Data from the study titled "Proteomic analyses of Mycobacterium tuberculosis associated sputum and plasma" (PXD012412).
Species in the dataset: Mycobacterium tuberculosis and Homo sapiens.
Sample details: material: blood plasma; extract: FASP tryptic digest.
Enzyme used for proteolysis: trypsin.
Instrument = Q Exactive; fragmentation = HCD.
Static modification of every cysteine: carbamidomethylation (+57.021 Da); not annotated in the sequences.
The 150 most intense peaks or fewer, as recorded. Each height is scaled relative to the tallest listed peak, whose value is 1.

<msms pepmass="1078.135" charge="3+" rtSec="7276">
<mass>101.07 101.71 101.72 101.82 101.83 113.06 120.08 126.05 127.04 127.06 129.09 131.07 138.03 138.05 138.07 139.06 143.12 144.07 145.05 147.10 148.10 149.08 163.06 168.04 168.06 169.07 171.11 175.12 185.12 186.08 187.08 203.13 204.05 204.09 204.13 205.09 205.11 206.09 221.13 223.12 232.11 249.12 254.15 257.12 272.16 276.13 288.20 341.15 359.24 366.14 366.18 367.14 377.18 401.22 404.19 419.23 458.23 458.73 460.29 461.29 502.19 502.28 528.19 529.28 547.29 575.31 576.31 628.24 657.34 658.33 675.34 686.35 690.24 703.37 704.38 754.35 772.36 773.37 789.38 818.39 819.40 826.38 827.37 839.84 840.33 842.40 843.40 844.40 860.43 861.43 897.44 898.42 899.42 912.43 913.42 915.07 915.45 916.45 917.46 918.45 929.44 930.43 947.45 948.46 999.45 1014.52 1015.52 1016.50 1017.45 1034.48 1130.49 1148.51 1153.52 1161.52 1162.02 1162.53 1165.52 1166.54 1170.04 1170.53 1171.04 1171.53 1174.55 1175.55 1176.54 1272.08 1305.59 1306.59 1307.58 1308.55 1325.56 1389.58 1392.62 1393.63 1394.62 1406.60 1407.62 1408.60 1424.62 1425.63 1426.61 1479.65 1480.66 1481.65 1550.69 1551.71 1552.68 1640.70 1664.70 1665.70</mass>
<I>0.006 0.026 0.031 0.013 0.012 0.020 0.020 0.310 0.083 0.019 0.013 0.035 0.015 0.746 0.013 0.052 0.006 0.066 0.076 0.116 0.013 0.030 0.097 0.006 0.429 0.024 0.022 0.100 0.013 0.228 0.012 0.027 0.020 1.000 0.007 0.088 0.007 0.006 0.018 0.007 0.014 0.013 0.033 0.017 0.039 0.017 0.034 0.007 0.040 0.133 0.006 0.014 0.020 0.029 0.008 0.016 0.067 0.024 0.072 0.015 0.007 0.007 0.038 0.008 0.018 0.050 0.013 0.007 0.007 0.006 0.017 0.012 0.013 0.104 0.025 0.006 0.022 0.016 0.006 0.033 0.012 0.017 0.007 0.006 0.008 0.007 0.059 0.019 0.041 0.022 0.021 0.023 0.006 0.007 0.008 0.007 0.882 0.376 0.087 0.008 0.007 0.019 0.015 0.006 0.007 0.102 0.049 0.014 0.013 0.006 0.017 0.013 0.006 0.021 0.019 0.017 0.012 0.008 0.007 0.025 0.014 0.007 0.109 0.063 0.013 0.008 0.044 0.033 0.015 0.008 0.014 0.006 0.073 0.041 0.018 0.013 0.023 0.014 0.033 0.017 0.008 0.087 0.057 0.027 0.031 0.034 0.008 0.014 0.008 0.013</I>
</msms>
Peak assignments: -
Putative peptide: no reliable match